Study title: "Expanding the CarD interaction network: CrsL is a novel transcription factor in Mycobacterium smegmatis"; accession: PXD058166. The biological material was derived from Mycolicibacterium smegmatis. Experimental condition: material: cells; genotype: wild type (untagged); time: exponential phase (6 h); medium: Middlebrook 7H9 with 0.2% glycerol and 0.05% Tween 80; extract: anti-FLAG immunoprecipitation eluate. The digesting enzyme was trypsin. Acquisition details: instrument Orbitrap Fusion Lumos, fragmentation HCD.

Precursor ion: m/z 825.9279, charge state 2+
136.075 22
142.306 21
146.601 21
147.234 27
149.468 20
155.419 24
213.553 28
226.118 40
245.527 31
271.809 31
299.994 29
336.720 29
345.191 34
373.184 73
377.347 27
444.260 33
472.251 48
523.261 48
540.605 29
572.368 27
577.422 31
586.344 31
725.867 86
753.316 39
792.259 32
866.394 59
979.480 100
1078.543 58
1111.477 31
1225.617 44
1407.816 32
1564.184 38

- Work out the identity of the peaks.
  y8	979.48
y13^2	725.87
internal-PGAF	373.18
y7	866.39
y9	1078.54
internal-PGAFV	472.25
y4	523.26
y10	1225.62
internal-PGA	226.12
y6	753.32
Imm-Y	136.08

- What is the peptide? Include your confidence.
  LSPGAFVLLDDYANR
Assignment confidence: firm
Also possible: n/a

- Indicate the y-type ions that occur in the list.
  y4, y6, y7, y8, y9, y10 and y13.

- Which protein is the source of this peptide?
  Rmt3 (rmt3, Q2YHH8), residues 247 to 261 (other genes whose proteins hold it: 1).